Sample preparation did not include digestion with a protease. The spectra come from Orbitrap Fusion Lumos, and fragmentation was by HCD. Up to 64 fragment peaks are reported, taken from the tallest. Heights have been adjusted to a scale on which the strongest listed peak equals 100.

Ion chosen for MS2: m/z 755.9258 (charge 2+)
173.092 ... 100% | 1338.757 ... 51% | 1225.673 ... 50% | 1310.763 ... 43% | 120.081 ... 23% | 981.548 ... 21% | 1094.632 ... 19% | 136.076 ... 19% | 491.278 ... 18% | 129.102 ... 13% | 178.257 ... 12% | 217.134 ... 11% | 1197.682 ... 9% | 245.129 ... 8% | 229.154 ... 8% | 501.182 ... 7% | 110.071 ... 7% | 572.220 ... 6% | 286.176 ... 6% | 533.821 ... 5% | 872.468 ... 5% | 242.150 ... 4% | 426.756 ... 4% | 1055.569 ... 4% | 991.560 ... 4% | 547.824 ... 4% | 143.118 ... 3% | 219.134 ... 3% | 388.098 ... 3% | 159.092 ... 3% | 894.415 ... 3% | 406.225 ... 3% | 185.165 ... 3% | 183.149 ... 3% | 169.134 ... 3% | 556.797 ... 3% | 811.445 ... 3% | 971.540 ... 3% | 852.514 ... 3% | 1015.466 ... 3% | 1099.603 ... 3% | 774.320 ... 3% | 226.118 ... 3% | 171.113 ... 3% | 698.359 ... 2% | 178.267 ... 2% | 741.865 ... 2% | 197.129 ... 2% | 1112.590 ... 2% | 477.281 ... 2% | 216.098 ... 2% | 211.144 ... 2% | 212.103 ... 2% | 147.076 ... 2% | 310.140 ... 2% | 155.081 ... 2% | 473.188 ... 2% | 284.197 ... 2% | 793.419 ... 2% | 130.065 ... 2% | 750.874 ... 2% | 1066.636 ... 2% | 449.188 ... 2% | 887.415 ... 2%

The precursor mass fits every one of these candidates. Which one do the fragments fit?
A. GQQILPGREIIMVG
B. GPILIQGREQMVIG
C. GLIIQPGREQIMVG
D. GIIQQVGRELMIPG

GIIQQVGRELMIPG, listed as D.

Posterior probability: 98%
Interpreted peaks: 173.092 = y2 | 286.176 = y3 | 872.468 = y8 | 971.540 = y9 | 1099.603 = y10 | 171.113 = b2 | 284.197 = b3 | 852.514 = b8 | 426.756 = b8++ | 981.548 = b9 | 491.278 = b9++ | 1094.632 = b10 | 547.824 = b10++ | 1225.673 = b11 | 1338.757 = b12 | 155.081 = y2-H2O | 143.118 = a2 | 1066.636 = a10 | 1197.682 = a11 | 1310.763 = a12 | 183.149 = int IP-CO | 211.144 = int IP | 242.150 = int IQ